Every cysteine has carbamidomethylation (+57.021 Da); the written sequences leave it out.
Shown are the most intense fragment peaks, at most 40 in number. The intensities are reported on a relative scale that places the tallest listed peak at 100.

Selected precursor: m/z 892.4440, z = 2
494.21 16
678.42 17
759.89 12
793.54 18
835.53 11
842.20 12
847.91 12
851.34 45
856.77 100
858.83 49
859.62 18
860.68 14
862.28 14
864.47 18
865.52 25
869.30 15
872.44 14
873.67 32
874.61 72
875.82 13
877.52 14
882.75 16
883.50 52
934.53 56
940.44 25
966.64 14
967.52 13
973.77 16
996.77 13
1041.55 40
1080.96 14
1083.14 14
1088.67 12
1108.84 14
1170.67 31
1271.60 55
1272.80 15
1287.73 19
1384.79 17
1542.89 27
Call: QIGTLTETFDAIEM(ox)AK (prob. 99%)
Chemical formula: C77H126N18O28S
Calculated mass: 1782.8710 Da
Precursor error: +1.4 ppm
Matched intensity: 31%
Bonds covered: 9 of 15
Observed mass: 1782.873 Da
Peak assignments:
494.21	y4
678.42	y6
793.54	y7
940.44	y8
1041.55	y9
1170.67	y10
1271.60	y11
1384.79	y12
1542.89	y14
1088.67	b10-18
883.50	prec-18(2+)

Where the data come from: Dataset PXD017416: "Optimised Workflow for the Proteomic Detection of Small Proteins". The biological source of the sample is Bacillus subtilis subsp. subtilis str. 168. Sample conditions: strain: 168 trp+; material: cells (intracellular proteins); extract: Lys-C digest; method: LTQ Orbitrap Elite, CID. The method of fragmentation was CID. Low-resolution MS/MS; allow 0.5 m/z on fragment masses.